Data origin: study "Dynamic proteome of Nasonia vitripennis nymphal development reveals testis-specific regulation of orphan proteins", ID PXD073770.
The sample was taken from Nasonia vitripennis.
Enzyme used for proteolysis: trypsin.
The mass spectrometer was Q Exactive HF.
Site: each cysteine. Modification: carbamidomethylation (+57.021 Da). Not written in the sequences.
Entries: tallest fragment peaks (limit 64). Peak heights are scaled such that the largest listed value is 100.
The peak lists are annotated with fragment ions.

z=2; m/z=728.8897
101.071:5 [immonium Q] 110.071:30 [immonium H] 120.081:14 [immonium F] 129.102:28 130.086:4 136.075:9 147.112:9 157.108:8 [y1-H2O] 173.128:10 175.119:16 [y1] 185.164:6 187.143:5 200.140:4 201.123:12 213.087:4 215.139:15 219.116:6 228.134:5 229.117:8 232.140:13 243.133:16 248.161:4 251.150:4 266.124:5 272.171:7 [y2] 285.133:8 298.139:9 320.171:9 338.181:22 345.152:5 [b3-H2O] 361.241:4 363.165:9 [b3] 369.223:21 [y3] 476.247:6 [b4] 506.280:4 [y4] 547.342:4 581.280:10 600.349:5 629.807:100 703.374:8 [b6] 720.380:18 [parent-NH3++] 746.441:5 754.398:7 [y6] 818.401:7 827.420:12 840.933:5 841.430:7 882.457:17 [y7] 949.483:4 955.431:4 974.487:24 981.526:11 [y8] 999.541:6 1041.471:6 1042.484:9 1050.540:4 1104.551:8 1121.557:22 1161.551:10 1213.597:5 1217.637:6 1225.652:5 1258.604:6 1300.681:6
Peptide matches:
- FTNLVQFTHPPR - near certain
Modified residues: none | Monoisotopic mass: 1455.7623 Da | Error: +1.8 ppm | Explained intensity: 27% | Bonds covered: 8 of 11 | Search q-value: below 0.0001 | Stretches of unproven order: F1-N3, F7-T8
Likely interfering peptide: SIHFGVDLSEAQR, charge 2, m/z 729.87; its peaks: b2 (201.123); b3 (338.181); y7 (818.401); y9 (974.487); y10 (1121.557)